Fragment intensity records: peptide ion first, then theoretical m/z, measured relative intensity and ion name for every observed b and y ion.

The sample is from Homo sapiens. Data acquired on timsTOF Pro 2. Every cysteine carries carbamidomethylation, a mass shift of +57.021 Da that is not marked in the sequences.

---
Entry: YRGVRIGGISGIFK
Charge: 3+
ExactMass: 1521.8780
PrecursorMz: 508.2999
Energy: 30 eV
ions:
  294.181: 22  # y2
  316.685: 33  # b5^2
  407.265: 14  # y3
  476.262: 27  # b4
  530.307: 46  # b10^2
  551.319: 16  # y5
  558.817: 100  # b11^2
  602.364: 24  # y12^2
  615.359: 84  # b12^2
  664.403: 18  # y6
  688.893: 46  # b13^2
  721.424: 35  # y7
  778.446: 17  # y8
  1059.606: 5  # b10
  1116.627: 25  # b11
  1229.711: 23  # b12

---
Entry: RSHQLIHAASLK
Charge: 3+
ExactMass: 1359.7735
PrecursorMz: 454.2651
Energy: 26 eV
ions:
  313.685: 85  # y6^2
  381.199: 78  # b3
  436.746: 77  # b7^2
  472.265: 18  # b8^2
  489.303: 7  # y5
  507.783: 100  # b9^2
  551.299: 49  # b10^2
  607.841: 88  # b11^2
  622.342: 60  # b5
  626.362: 17  # y6
  735.426: 71  # b6
  872.485: 25  # b7

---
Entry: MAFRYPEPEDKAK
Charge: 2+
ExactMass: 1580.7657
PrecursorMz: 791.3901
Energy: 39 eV
ions:
  346.245: 62  # y3
  461.272: 61  # y4
  506.254: 58  # b4
  669.318: 34  # b5
  687.367: 97  # y6
  895.413: 51  # b7
  913.463: 63  # y8
  1076.526: 49  # y9
  1121.508: 100  # b9
  1236.535: 27  # b10
  1364.630: 38  # b11

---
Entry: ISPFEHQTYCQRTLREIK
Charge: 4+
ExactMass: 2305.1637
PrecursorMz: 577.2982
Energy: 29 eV
ions:
  445.245: 81  # b4
  602.335: 58  # y9^2
  658.425: 37  # y5
  683.867: 29  # y10^2
  734.390: 67  # y11^2
  759.472: 27  # y6
  774.357: 49  # b12^2
  798.420: 100  # y12^2
  839.405: 31  # b7
  866.949: 72  # y13^2
  931.471: 65  # y14^2
  940.452: 52  # b8
  959.473: 67  # b15^2
  1005.005: 43  # y15^2

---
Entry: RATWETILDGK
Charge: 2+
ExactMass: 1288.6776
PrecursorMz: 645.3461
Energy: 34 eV
ions:
  204.134: 100  # y2
  319.161: 95  # y3
  329.193: 93  # b3
  432.245: 92  # y4
  515.273: 37  # b4
  644.315: 90  # b5
  646.377: 41  # y6
  745.363: 91  # b6
  858.447: 37  # b7
  961.499: 74  # y8
  971.531: 44  # b8
  1062.547: 45  # y9
  1086.558: 78  # b9
  1143.579: 47  # b10

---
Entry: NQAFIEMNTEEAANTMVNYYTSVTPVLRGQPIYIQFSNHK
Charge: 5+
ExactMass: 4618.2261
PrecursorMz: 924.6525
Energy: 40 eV
ions:
  243.109: 6  # b2
  314.146: 45  # b3
  461.214: 67  # b4
  574.298: 99  # b5
  575.306: 42  # y9^2
  623.833: 95  # y10^2
  703.341: 59  # b6
  834.381: 100  # b7
  873.458: 88  # y7
  900.499: 15  # y15^2
  948.424: 55  # b8
  949.026: 84  # y16^2
  999.550: 36  # y17^2
  1049.472: 49  # b9
  1092.600: 47  # y19^2
  1143.124: 44  # y20^2
  1178.515: 23  # b10
  1224.655: 72  # y21^2
  1363.208: 57  # y23^2
  1412.743: 66  # y24^2
  1431.738: 43  # y12

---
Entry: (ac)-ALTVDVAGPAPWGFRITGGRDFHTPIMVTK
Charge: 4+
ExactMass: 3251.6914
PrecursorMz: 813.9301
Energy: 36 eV
ions:
  227.139: 36  # b2
  328.187: 100  # b3
  427.255: 98  # b4
  537.294: 38  # y9^2
  542.282: 48  # b5
  641.350: 93  # b6
  688.406: 41  # y6
  712.388: 49  # b7
  769.409: 65  # b8
  937.499: 66  # b10
  988.530: 46  # y17^2
  1090.566: 60  # b21^2
  1158.607: 55  # y20^2
  1306.681: 49  # y24^2

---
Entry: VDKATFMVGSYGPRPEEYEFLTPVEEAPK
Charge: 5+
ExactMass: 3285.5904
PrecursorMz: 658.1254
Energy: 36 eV
ions:
  244.166: 8  # y2
  315.203: 28  # y3
  385.208: 35  # y7^2
  435.732: 29  # y8^2
  573.288: 15  # y5
  662.351: 25  # b6
  672.356: 18  # y6
  677.329: 9  # b13^2
  769.409: 100  # y7
  793.391: 24  # b7
  803.906: 23  # b15^2
  868.427: 20  # b16^2
  870.457: 22  # y8
  932.949: 31  # b17^2
  983.541: 15  # y9
  1014.480: 26  # b18^2
  1079.001: 14  # b19^2
  1152.536: 24  # b20^2

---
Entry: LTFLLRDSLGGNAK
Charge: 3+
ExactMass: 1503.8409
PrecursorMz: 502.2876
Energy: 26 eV
ions:
  332.193: 17  # y3
  362.207: 22  # b3
  372.742: 48  # b6^2
  389.214: 29  # y4
  446.236: 33  # y5
  459.244: 26  # y9^2
  475.292: 16  # b4
  515.786: 23  # y10^2
  559.320: 29  # y6
  572.328: 48  # y11^2
  644.356: 17  # b12^2
  645.862: 100  # y12^2
  646.352: 46  # y7
  696.386: 39  # y13^2
  744.477: 16  # b6
  761.379: 14  # y8
  917.480: 15  # y9
  1059.620: 15  # b9
  1116.641: 14  # b10